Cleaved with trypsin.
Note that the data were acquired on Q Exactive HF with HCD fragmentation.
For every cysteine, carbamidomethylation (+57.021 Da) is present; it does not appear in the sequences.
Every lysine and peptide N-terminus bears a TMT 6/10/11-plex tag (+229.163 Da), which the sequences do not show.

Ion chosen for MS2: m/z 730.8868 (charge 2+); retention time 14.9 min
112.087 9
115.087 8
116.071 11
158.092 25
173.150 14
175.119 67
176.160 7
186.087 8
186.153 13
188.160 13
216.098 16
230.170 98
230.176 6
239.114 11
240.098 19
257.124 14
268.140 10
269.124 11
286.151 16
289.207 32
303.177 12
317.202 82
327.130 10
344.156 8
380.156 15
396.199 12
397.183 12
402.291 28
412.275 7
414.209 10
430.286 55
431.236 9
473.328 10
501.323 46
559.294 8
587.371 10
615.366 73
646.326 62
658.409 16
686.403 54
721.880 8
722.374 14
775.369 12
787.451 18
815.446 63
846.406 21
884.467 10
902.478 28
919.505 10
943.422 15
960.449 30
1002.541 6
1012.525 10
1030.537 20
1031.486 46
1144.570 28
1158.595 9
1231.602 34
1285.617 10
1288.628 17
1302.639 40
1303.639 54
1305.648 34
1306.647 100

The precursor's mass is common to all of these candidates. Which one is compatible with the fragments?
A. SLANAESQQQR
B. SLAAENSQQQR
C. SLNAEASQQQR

A = SLANAESQQQR. The b and y ion matches total 19 for A, 15 for B and 15 for C.

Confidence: confident
Annotated peaks: {"y1": 175.119, "y2": 303.177, "y3": 431.236, "y4": 559.294, "y5": 646.326, "y6": 775.369, "y7": 846.406, "y8": 960.449, "y9": 1031.486, "y10": 1144.570, "b1": 317.202, "b2": 430.286, "b3": 501.323, "b4": 615.366, "b5": 686.403, "b6": 815.446, "b7": 902.478, "b8": 1030.537, "b9": 1158.595, "y1-NH3": 158.092, "y2-NH3": 286.151, "y3-NH3": 414.209, "y8-NH3": 943.422, "b2-H2O": 412.275, "b7-H2O": 884.467, "b8-H2O": 1012.525, "a1": 289.207, "a2": 402.291, "a3": 473.328, "a4": 587.371, "a5": 658.409, "a6": 787.451, "a8": 1002.541, "precursor-H2O²⁺": 721.880, "precursor-NH3²⁺": 722.374, "AN internal": 186.087, "SQ internal": 216.098, "QQ internal": 257.124, "SQQ internal": 344.156, "R-NH3 immonium": 112.087, "whole tag": 230.170}